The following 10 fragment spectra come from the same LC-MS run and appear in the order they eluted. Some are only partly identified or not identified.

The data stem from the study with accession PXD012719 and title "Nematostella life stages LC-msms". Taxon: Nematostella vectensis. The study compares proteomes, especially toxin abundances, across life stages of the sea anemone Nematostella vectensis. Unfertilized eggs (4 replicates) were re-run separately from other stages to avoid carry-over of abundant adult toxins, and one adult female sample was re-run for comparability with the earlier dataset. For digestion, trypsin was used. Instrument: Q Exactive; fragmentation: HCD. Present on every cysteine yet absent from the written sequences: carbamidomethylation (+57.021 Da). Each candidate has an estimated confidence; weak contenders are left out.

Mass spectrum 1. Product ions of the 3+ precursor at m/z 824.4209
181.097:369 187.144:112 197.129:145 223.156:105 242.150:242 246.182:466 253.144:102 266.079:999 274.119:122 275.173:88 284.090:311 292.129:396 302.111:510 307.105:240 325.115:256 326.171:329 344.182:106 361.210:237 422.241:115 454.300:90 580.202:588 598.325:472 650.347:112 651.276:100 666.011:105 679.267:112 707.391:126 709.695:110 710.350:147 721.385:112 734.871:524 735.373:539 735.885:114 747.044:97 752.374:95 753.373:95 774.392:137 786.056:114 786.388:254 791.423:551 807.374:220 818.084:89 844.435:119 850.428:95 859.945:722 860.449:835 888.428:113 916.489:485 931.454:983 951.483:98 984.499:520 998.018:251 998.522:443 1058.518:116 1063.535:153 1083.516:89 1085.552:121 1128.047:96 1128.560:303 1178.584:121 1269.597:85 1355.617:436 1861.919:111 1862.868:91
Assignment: ITEMYLHITGDQFGRPIHGQR at M+2
Estimated probability: 0.99
Next best: nothing close
Mods: none
Calculated monoisotopic mass: 2468.2383 Da
Backbone bonds with an ion: 10 of 20
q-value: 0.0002
Stretches of unproven order: T9-D11, Q12-R15, P16-R21
Peak annotations:
181.097 369 ?
187.144 112 a2
197.129 145 b2-H2O
223.156 105 ?
242.150 242 ?
246.182 466 ?
253.144 102 ?
266.079 999 ?
274.119 122 ?
275.173 88 ?
284.090 311 ?
292.129 396 ?
302.111 510 ?
307.105 240 ?
325.115 256 ?
326.171 329 b3-H2O
344.182 106 b3
361.210 237 ?
422.241 115 ?
454.300 90 ?
580.202 588 ?
598.325 472 y10++
650.347 112 ?
651.276 100 ?
666.011 105 ?
679.267 112 ?
707.391 126 y6
709.695 110 ?
710.350 147 ?
721.385 112 ?
734.871 524 y13++
735.373 539 y13++ iso1
735.885 114 ?
747.044 97 ?
752.374 95 y19+++
753.373 95 ?
774.392 137 ?
786.056 114 y20+++
786.388 254 y20+++ iso1
791.423 551 y14++
807.374 220 ?
818.084 89 p-NH3+++
844.435 119 ?
850.428 95 ?
859.945 722 y15++
860.449 835 y15++ iso1
888.428 113 b7
916.489 485 y16++
931.454 983 ?
951.483 98 ?
984.499 520 ?
998.018 251 y17++
998.522 443 y17++ iso1
1058.518 116 ?
1063.535 153 y18++
1083.516 89 ?
1085.552 121 ?
1128.047 96 ?
1128.560 303 ?
1178.584 121 y20++
1269.597 85 ?
1355.617 436 ?
1861.919 111 ?
1862.868 91 ?

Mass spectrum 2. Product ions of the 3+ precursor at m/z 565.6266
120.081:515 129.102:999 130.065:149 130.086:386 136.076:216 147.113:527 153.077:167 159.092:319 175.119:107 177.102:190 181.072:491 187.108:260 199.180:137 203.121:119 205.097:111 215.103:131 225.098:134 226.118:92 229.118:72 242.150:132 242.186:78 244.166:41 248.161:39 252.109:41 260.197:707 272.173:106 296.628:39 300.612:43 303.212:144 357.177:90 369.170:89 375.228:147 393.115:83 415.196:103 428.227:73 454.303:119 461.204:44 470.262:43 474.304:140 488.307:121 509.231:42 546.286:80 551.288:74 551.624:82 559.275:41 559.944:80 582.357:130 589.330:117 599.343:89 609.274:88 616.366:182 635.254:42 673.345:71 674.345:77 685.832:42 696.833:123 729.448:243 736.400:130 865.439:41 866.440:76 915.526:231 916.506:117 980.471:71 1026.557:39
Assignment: (carb)-HNDNKQWLQLDLK
Estimated probability: 0.85
Next best: nothing close
Mods: carbamylation on the N-terminus
Calculated monoisotopic mass: 1693.8536 Da
Backbone bonds with an ion: 8 of 12
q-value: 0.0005
Stretches of unproven order: N2-Q6
Peak annotations:
120.081 515 ?
129.102 999 y1-H2O
130.065 149 ?
130.086 386 y1-NH3
136.076 216 ?
147.113 527 y1
153.077 167 a1
159.092 319 Imm-W
175.119 107 ?
177.102 190 ?
181.072 491 b1
187.108 260 ?
199.180 137 ?
203.121 119 ?
205.097 111 ?
215.103 131 ?
225.098 134 ?
226.118 92 ?
229.118 72 ?
242.150 132 ?
242.186 78 y2-H2O
244.166 41 ?
248.161 39 ?
252.109 41 ?
260.197 707 y2
272.173 106 ?
296.628 39 ?
300.612 43 ?
303.212 144 ?
357.177 90 int. QLD
369.170 89 ?
375.228 147 y3
393.115 83 b3-NH3
415.196 103 ?
428.227 73 int. QWL
454.303 119 ?
461.204 44 ?
470.262 43 int. LQLD
474.304 140 ?
488.307 121 y4
509.231 42 ?
546.286 80 ?
551.288 74 ?
551.624 82 ?
559.275 41 ?
559.944 80 p-NH3+++
582.357 130 ?
589.330 117 ?
599.343 89 y5-NH3
609.274 88 ?
616.366 182 y5
635.254 42 b5-NH3
673.345 71 ?
674.345 77 ?
685.832 42 ?
696.833 123 ?
729.448 243 y6
736.400 130 ?
865.439 41 ?
866.440 76 ?
915.526 231 y7
916.506 117 ?
980.471 71 ?
1026.557 39 y8-NH3

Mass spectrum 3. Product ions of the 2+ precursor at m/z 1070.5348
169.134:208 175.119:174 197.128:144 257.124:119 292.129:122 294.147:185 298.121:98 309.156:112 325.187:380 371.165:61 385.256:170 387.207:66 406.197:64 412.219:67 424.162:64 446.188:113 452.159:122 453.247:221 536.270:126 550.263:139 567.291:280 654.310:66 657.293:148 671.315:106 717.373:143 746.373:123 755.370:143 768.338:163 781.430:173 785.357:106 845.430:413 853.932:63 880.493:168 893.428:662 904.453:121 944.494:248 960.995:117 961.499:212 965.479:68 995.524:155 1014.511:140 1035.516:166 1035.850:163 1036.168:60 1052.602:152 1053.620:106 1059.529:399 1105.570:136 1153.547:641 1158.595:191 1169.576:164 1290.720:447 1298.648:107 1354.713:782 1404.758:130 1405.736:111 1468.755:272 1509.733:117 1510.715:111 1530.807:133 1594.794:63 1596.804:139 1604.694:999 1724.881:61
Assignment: MSPVQQNPVVDVGAGM(ox)QPLR at M+1
Estimated probability: 0.99
Next best: nothing close
Mods: oxidation on M16
Calculated monoisotopic mass: 2138.0612 Da
Backbone bonds with an ion: 12 of 19
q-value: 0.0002
Stretches of unproven order: M1-S2, P3-V4, P8-V9, G13-A14, G15-Q17, P18-L19
Peak annotations:
169.134 208 ?
175.119 174 y1
197.128 144 ?
257.124 119 ?
292.129 122 ?
294.147 185 ?
298.121 98 b3-H2O
309.156 112 ?
325.187 380 int. PVQ
371.165 61 int. QQN
385.256 170 y3
387.207 66 ?
406.197 64 ?
412.219 67 int. SPVQ
424.162 64 ?
446.188 113 ?
452.159 122 ?
453.247 221 int. PVQQ
536.270 126 ?
550.263 139 ?
567.291 280 int. PVQQN
654.310 66 ?
657.293 148 ?
671.315 106 b6
717.373 143 y6
746.373 123 ?
755.370 143 ?
768.338 163 b7-NH3
781.430 173 y8-CH4SO
785.357 106 b7
845.430 413 y8
853.932 63 y16-H2O++
880.493 168 ?
893.428 662 ?
904.453 121 ?
944.494 248 y9
960.995 117 y18++
961.499 212 y18++ iso1
965.479 68 ?
995.524 155 y19-H2O++
1014.511 140 ?
1035.516 166 ?
1035.850 163 ?
1036.168 60 ?
1052.602 152 ?
1053.620 106 ?
1059.529 399 y10
1105.570 136 ?
1153.547 641 ?
1158.595 191 y11
1169.576 164 ?
1290.720 447 y13-CH4SO
1298.648 107 ?
1354.713 782 y13
1404.758 130 y14-CH4SO
1405.736 111 ?
1468.755 272 y14
1509.733 117 ?
1510.715 111 ?
1530.807 133 ?
1594.794 63 ?
1596.804 139 y15
1604.694 999 ?
1724.881 61 y16

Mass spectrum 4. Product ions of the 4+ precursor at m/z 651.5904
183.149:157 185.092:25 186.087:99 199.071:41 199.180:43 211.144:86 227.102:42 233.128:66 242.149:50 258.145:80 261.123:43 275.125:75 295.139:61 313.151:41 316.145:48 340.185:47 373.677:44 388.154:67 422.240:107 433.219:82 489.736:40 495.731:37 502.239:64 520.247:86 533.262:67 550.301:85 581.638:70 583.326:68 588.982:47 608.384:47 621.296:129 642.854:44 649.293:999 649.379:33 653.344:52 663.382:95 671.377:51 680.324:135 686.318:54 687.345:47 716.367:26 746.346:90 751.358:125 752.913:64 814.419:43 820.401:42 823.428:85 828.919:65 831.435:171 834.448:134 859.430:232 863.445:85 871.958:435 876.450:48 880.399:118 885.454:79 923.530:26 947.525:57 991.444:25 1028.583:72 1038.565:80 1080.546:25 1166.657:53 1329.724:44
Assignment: RFESEPLPSQTYKDFLLQFQK at M+2
Estimated probability: 0.99
Next best: nothing close
Mods: none
Calculated monoisotopic mass: 2600.3275 Da
Backbone bonds with an ion: 13 of 20
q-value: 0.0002
Stretches of unproven order: R1-E3, S9-T11, F15-L16, F19-K21
Peak annotations:
183.149 157 int. PL-CO
185.092 25 int. PS
186.087 99 ?
199.071 41 ?
199.180 43 ?
211.144 86 int. PL
227.102 42 int. EP
233.128 66 ?
242.149 50 int. LQ
258.145 80 y2-NH3
261.123 43 ?
275.125 75 ?
295.139 61 int. PSQ-H2O
313.151 41 int. PSQ
316.145 48 b5-H2O++
340.185 47 int. EPL
373.677 44 b6++
388.154 67 ?
422.240 107 y3
433.219 82 b3
489.736 40 ?
495.731 37 ?
502.239 64 b4-H2O
520.247 86 b4
533.262 67 ?
550.301 85 y4
581.638 70 y14+++
583.326 68 ?
588.982 47 ?
608.384 47 ?
621.296 129 a5
642.854 44 ?
649.293 999 b5
649.379 33 ?
653.344 52 ?
663.382 95 y5
671.377 51 ?
680.324 135 ?
686.318 54 ?
687.345 47 ?
716.367 26 ?
746.346 90 b6
751.358 125 ?
752.913 64 ?
814.419 43 y13-H2O++
820.401 42 ?
823.428 85 y13++
828.919 65 ?
831.435 171 a7
834.448 134 ?
859.430 232 b7
863.445 85 y14-NH3++
871.958 435 y14++
876.450 48 ?
880.399 118 ?
885.454 79 ?
923.530 26 y7
947.525 57 ?
991.444 25 ?
1028.583 72 ?
1038.565 80 y8
1080.546 25 ?
1166.657 53 y9
1329.724 44 y10

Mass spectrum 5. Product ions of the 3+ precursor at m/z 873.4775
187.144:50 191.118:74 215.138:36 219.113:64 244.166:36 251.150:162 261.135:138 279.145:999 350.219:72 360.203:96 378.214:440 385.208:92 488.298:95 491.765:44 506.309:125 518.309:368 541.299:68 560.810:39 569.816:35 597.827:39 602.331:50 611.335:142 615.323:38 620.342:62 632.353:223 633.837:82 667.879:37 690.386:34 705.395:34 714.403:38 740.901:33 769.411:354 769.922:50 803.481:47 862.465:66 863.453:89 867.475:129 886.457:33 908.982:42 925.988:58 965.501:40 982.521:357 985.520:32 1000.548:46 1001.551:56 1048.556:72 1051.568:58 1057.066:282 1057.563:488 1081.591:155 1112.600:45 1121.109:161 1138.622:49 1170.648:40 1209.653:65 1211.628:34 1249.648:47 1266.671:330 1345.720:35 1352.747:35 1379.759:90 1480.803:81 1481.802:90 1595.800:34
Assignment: (fo)-LHVKPSISTFTLGQVNVHNPFVR
Estimated probability: 0.85
Next best: nothing close
Mods: formylation on the N-terminus
Calculated monoisotopic mass: 2617.4129 Da
Backbone bonds with an ion: 14 of 22
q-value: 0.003
Stretches of unproven order: L1-H2, P5-S6, S8-F10, N16-V17, P20-R23
Peak annotations:
187.144 50 int. TL-CO
191.118 74 ?
215.138 36 int. TL
219.113 64 ?
244.166 36 ?
251.150 162 a2
261.135 138 b2-H2O
279.145 999 b2
350.219 72 a3
360.203 96 b3-H2O
378.214 440 b3
385.208 92 y6++
488.298 95 b4-H2O
491.765 44 y8++
506.309 125 b4
518.309 368 y4
541.299 68 y9++
560.810 39 b10-H2O++
569.816 35 b10++
597.827 39 ?
602.331 50 ?
611.335 142 b11-H2O++
615.323 38 y5-NH3
620.342 62 b11++
632.353 223 y5
633.837 82 y11++
667.879 37 b12-H2O++
690.386 34 b6
705.395 34 b13++
714.403 38 ?
740.901 33 y13++
769.411 354 y6
769.922 50 ?
803.481 47 b7
862.465 66 ?
863.453 89 ?
867.475 129 p-H2O+++
886.457 33 ?
908.982 42 ?
925.988 58 ?
965.501 40 y8-NH3
982.521 357 y8
985.520 32 b18-NH3++
1000.548 46 ?
1001.551 56 ?
1048.556 72 y19-NH3++
1051.568 58 ?
1057.066 282 y19++
1057.563 488 y19++ iso1
1081.591 155 y9
1112.600 45 y20-NH3++
1121.109 161 y20++
1138.622 49 b10
1170.648 40 y21++
1209.653 65 y10
1211.628 34 ?
1249.648 47 y11-NH3
1266.671 330 y11
1345.720 35 ?
1352.747 35 b12
1379.759 90 y12
1480.803 81 y13
1481.802 90 y13 iso1
1595.800 34 ?

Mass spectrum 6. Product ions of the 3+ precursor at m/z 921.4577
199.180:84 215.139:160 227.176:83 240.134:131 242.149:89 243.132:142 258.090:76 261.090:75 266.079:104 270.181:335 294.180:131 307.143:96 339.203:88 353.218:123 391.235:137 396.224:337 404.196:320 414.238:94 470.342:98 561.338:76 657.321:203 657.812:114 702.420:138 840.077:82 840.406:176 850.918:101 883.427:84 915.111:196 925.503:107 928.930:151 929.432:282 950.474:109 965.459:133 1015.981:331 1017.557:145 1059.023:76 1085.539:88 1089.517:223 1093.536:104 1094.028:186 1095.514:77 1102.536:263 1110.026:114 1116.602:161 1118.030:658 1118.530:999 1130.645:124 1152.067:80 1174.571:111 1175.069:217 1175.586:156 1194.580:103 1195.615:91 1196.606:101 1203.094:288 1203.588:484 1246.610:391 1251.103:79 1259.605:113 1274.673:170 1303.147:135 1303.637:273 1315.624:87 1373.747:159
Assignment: IENTVSYILGELDEREREEFYR at M+2
Estimated probability: 0.60
Next best: nothing close
Peak annotations:
199.180 84 ?
215.139 160 a2
227.176 83 ?
240.134 131 ?
242.149 89 ?
243.132 142 b2
258.090 76 ?
261.090 75 ?
266.079 104 ?
270.181 335 ?
294.180 131 ?
307.143 96 ?
339.203 88 ?
353.218 123 ?
391.235 137 ?
396.224 337 ?
404.196 320 ?
414.238 94 ?
470.342 98 ?
561.338 76 ?
657.321 203 y9++
657.812 114 ?
702.420 138 ?
840.077 82 y20+++
840.406 176 y20+++ iso1
850.918 101 ?
883.427 84 ?
915.111 196 p-NH3+++
925.503 107 ?
928.930 151 ?
929.432 282 ?
950.474 109 ?
965.459 133 ?
1015.981 331 ?
1017.557 145 ?
1059.023 76 y16++
1085.539 88 ?
1089.517 223 ?
1093.536 104 y17-H2O++
1094.028 186 y17-NH3++
1095.514 77 ?
1102.536 263 y17++
1110.026 114 ?
1116.602 161 ?
1118.030 658 ?
1118.530 999 ?
1130.645 124 ?
1152.067 80 y18++
1174.571 111 ?
1175.069 217 ?
1175.586 156 ?
1194.580 103 ?
1195.615 91 ?
1196.606 101 ?
1203.094 288 b20-H2O++
1203.588 484 b20-NH3++
1246.610 391 ?
1251.103 79 y20-NH3++
1259.605 113 y20++
1274.673 170 ?
1303.147 135 ?
1303.637 273 ?
1315.624 87 y21-NH3++
1373.747 159 ?

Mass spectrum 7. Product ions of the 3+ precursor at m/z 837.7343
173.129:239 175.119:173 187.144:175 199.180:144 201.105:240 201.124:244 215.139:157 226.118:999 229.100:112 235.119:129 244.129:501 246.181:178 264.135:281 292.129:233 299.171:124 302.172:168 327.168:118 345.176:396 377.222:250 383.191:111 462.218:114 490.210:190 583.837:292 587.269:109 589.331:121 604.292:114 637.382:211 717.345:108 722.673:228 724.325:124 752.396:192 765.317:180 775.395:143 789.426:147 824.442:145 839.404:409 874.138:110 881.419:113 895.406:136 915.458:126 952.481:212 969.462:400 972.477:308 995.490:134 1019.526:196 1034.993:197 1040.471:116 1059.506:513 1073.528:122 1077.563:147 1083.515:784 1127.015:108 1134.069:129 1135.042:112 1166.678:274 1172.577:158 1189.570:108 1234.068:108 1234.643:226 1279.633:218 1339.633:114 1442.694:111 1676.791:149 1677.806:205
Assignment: KGDILNMNSFSMISGYYTALER at M+1
Estimated probability: 0.80
Next best: nothing close
Peak annotations:
173.129 239 ?
175.119 173 y1
187.144 175 ?
199.180 144 ?
201.105 240 ?
201.124 244 ?
215.139 157 ?
226.118 999 ?
229.100 112 ?
235.119 129 ?
244.129 501 ?
246.181 178 ?
264.135 281 ?
292.129 233 ?
299.171 124 ?
302.172 168 ?
327.168 118 ?
345.176 396 ?
377.222 250 ?
383.191 111 ?
462.218 114 ?
490.210 190 ?
583.837 292 ?
587.269 109 ?
589.331 121 y5
604.292 114 b11++
637.382 211 ?
717.345 108 b13-H2O++
722.673 228 ?
724.325 124 ?
752.396 192 y6
765.317 180 ?
775.395 143 ?
789.426 147 ?
824.442 145 ?
839.404 409 ?
874.138 110 ?
881.419 113 ?
895.406 136 ?
915.458 126 y7
952.481 212 ?
969.462 400 ?
972.477 308 y8
995.490 134 ?
1019.526 196 ?
1034.993 197 ?
1040.471 116 y18-NH3++
1059.506 513 y9
1073.528 122 ?
1077.563 147 ?
1083.515 784 ?
1127.015 108 ?
1134.069 129 ?
1135.042 112 ?
1166.678 274 ?
1172.577 158 ?
1189.570 108 b11-H2O
1234.068 108 ?
1234.643 226 ?
1279.633 218 ?
1339.633 114 ?
1442.694 111 ?
1676.791 149 ?
1677.806 205 ?

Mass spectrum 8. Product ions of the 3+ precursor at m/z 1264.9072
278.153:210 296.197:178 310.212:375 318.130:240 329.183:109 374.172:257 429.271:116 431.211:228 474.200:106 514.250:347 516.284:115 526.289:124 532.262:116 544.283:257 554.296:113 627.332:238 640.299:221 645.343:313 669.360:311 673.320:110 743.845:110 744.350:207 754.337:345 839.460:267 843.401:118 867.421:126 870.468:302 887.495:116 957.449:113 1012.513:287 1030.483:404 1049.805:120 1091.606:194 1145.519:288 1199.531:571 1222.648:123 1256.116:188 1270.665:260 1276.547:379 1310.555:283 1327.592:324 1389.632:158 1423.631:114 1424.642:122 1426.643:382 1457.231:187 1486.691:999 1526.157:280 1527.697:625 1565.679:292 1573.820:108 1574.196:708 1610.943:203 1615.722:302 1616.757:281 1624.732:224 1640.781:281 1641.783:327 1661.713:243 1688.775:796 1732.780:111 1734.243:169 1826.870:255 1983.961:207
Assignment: LTITDTPGFGDQINNDKCWEPIMDYINSQYDK at M+1
Estimated probability: 0.90
Next best: nothing close
Mods: only the fixed ones
Calculated monoisotopic mass: 3790.7131 Da
Backbone bonds with an ion: 14 of 31
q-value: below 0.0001
Stretches of unproven order: L1-I3, P7-F9, G10-W19, S28-K32
Peak annotations:
278.153 210 ?
296.197 178 ?
310.212 375 b3-H2O
318.130 240 int. TDT
329.183 109 ?
374.172 257 ?
429.271 116 b4
431.211 228 int. TITD
474.200 106 int. PGFGD
514.250 347 ?
516.284 115 ?
526.289 124 b5-H2O
532.262 116 ?
544.283 257 ?
554.296 113 ?
627.332 238 b6-H2O
640.299 221 y5
645.343 313 b6
669.360 311 ?
673.320 110 ?
743.845 110 y12++
744.350 207 y12++ iso1
754.337 345 y6
839.460 267 ?
843.401 118 ?
867.421 126 y7
870.468 302 ?
887.495 116 ?
957.449 113 ?
1012.513 287 ?
1030.483 404 y8
1049.805 120 ?
1091.606 194 ?
1145.519 288 y9
1199.531 571 ?
1222.648 123 ?
1256.116 188 ?
1270.665 260 ?
1276.547 379 y10
1310.555 283 ?
1327.592 324 ?
1389.632 158 y11
1423.631 114 y23++
1424.642 122 ?
1426.643 382 ?
1457.231 187 ?
1486.691 999 y12
1526.157 280 ?
1527.697 625 ?
1565.679 292 y26-NH3++
1573.820 108 ?
1574.196 708 y26++
1610.943 203 ?
1615.722 302 y13
1616.757 281 ?
1624.732 224 y27++
1640.781 281 ?
1641.783 327 ?
1661.713 243 ?
1688.775 796 ?
1732.780 111 y29++
1734.243 169 ?
1826.870 255 ?
1983.961 207 ?

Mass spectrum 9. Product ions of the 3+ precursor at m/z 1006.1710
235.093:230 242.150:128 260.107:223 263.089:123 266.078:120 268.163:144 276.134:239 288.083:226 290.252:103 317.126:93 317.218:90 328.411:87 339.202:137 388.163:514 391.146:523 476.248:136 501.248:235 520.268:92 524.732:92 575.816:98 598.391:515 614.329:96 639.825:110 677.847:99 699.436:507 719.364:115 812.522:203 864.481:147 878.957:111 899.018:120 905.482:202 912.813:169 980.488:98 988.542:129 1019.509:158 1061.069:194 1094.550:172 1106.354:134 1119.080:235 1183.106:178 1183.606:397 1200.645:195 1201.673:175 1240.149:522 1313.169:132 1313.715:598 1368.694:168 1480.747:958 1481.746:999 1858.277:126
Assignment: MMQFLEDFFQEQKIDCIITPALGIK at M+1
Estimated probability: 0.80
Next best: MMQFLEDFFQEQ(deam)KIDCIITPALGIK [0.05]; MMQFLEDFFQ(deam)EQKIDCIITPALGIK [0.05]
Deamidation and a 13C precursor both add about 1 Da.
Peak annotations, assuming the first:
235.093 230 a2
242.150 128 int. ALG
260.107 223 ?
263.089 123 b2
266.078 120 ?
268.163 144 ?
276.134 239 ?
288.083 226 ?
290.252 103 ?
317.126 93 ?
317.218 90 y3
328.411 87 ?
339.202 137 int. PALG
388.163 514 ?
391.146 523 b3
476.248 136 ?
501.248 235 ?
520.268 92 ?
524.732 92 ?
575.816 98 ?
598.391 515 y6
614.329 96 ?
639.825 110 ?
677.847 99 ?
699.436 507 y7
719.364 115 ?
812.522 203 y8
864.481 147 ?
878.957 111 ?
899.018 120 ?
905.482 202 y16-NH3++
912.813 169 ?
980.488 98 ?
988.542 129 ?
1019.509 158 ?
1061.069 194 y18++
1094.550 172 ?
1106.354 134 ?
1119.080 235 ?
1183.106 178 y20++
1183.606 397 y20++ iso1
1200.645 195 y11
1201.673 175 ?
1240.149 522 ?
1313.169 132 y22++
1313.715 598 ?
1368.694 168 y23-NH3++
1480.747 958 ?
1481.746 999 ?
1858.277 126 ?

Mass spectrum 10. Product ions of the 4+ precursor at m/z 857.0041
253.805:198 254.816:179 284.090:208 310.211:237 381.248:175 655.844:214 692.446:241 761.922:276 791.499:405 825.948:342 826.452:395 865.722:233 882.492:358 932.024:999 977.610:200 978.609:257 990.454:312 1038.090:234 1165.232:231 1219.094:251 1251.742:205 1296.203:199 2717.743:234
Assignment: SIGGIFKLDHNQVLQLVPLVATTSVVVYALVK at M+3
Estimated probability: 0.90
Next best: nothing close
Mods: none
Calculated monoisotopic mass: 3420.9748 Da
Backbone bonds with an ion: 6 of 31
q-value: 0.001
Stretches of unproven order: S1-Q12, V13-L14, P18-V25, V26-K32
Peak annotations:
253.805 198 ?
254.816 179 ?
284.090 208 ?
310.211 237 int. LVP
381.248 175 int. PLVA
655.844 214 b12++
692.446 241 ?
761.922 276 b14++
791.499 405 y7
825.948 342 b15++
826.452 395 b15++ iso1
865.722 233 ?
882.492 358 b16++
932.024 999 b17++
977.610 200 ?
978.609 257 ?
990.454 312 ?
1038.090 234 ?
1165.232 231 ?
1219.094 251 ?
1251.742 205 ?
1296.203 199 ?
2717.743 234 ?